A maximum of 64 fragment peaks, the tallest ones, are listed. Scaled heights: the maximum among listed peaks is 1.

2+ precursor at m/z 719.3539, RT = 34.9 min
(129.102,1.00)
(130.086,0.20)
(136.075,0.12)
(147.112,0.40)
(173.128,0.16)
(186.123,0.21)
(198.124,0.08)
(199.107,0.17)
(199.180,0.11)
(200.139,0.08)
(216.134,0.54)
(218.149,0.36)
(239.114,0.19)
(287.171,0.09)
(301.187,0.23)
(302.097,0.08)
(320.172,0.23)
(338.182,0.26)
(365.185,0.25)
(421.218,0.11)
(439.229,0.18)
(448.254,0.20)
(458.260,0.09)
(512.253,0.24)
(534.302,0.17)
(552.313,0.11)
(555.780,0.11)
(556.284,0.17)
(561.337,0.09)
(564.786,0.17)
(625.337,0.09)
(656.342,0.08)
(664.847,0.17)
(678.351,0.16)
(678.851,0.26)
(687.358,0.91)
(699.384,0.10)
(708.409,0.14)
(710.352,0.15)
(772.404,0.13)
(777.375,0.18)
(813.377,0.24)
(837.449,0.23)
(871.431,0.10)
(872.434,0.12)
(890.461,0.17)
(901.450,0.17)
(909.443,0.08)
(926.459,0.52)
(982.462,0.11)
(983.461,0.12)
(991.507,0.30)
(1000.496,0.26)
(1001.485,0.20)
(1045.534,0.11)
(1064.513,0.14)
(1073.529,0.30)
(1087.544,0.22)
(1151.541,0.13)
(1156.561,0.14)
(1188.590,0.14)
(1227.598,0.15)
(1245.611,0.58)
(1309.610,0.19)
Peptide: KGTSYEFLFM(ox)AK
How sure: very strong, 99%
Other contenders: none
Mods: oxidation on M10
Formula: C67H100N14O19S
Theoretical neutral mass: 1436.7010 Da
Explained intensity: 60%
Backbone bonds with an ion: 11 of 11
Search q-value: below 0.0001
Precursor neutral mass: 1436.693 Da
Stretches of unproven order: none
Peak assignments: y1-H2O 129.102 | precursor-CH4SO^2+ 687.358 | y11-CH4SO 1245.611 | b8 926.459 | y1 147.112 | y2 218.149 | b9 1073.529 | y3 365.185 | y4 512.253 | b7 813.377 | y7-CH4SO 837.449 | y3-CH4SO 301.187 | y9-CH4SO 1087.544 | b2 186.123 | y1-NH3 130.086 | y4-CH4SO 448.254 | y11 1309.610 | y7 901.450 | precursor-H2O^2+ 710.352 | b11-CH4SO 1227.598 | y8 1064.513 | b10-CH4SO 1156.561 | y6-CH4SO 708.409 | y10-CH4SO 1188.590 | y6 772.404 | y9 1151.541 | Imm-Y 136.075 | a9 1045.534 | y5-CH4SO 561.337 | y5 625.337 | b3 287.171 | y2-H2O 200.139

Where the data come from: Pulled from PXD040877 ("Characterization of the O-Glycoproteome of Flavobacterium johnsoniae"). Origin (species): Flavobacterium johnsoniae UW101. Sample details: strain: UW101; extract: SDS-PAGE gel bands, trypsin digest. The proteins were cleaved with trypsin. For these measurements the instrument was Orbitrap Fusion Lumos.